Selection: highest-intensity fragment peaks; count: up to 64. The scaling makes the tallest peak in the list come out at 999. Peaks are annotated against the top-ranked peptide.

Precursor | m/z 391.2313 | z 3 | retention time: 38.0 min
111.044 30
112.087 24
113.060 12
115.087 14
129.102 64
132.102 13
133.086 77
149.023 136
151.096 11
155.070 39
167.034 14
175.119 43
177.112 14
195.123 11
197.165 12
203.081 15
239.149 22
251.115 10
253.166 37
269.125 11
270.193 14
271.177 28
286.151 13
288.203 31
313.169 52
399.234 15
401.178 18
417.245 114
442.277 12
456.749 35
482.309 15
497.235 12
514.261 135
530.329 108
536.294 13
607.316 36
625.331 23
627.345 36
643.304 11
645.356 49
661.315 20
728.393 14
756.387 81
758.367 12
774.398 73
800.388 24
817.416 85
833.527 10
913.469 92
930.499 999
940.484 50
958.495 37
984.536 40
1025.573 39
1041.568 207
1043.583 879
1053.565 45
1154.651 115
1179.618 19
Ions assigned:
132.102,y1 +L
288.203,y2 +R
417.245,y3 +E
530.329,y4 +L
645.356,y5 +D
774.398,y6 +E
930.499,y7 +R
1043.583,y8 +L
270.193,y2-H2O
271.177,y2-NH3
399.234,y3-H2O
627.345,y5-H2O
756.387,y6-H2O
913.469,y7-NH3
456.749,y7-H2O++
1025.573,y8-H2O
625.331,b5-NH3
313.169,b5-NH3++
286.151,int RE
401.178,int RED
514.261,int LRED
112.087,imm R-NH3
Matches:
1) KLREDLERL 99%
Modified residues: none | Formula: C50H90N16O16 | Calculated mass: 1170.6721 Da | Backbone bonds with an ion: 8 of 8 | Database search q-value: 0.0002 | From protein: Small ribosomal subunit protein uS13 (RPS18, P62269) | Organism: Homo sapiens | Observed mass: 1170.672 Da | Stretches of unproven order: none

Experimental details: Source organism: Homo sapiens. Experimental condition: material: lung tumor tissue; clinical group: non-small cell lung carcinoma; extract: MHC class I immunoprecipitation (W6/32), eluted peptides. No protease was added before measurement. Mass spectrometer: orbitrap.